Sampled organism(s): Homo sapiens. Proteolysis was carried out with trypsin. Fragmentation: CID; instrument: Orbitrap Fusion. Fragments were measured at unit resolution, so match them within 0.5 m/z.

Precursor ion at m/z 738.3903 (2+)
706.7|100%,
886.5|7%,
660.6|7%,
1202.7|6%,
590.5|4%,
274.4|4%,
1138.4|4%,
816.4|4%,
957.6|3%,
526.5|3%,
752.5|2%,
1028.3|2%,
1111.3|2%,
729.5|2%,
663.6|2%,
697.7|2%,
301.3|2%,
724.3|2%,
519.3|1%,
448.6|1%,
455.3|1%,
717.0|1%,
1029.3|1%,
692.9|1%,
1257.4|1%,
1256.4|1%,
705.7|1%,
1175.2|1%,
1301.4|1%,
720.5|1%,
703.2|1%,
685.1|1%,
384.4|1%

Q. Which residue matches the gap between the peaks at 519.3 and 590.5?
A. For a gap of 71.2, the match is alanine (A), with residue mass 71.0.

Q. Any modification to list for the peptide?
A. The answer is yes: a TMT 6/10/11-plex tag on the N-terminus and oxidation on M2.

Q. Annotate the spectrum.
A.
274.4,y2 +VR
660.6,y6
886.5,y8 +PE
957.6,y9 +A
301.3,b1 +[+229.1629]-A
519.3,b3 +M[+15.9949]A
590.5,b4 +A
816.4,b6 +PE
1202.7,b10
729.5,precursor-H2O^2

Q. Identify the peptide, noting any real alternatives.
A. [+229.1629]-AM[+15.9949]AAPESGLEVR
Probability: 0.99
Not ruled out: none in contention

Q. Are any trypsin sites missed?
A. Missed sites: 0.

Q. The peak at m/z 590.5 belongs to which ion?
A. The signal at m/z 590.5 is annotated b4: the first 4 residues (AMAA), charge 1+.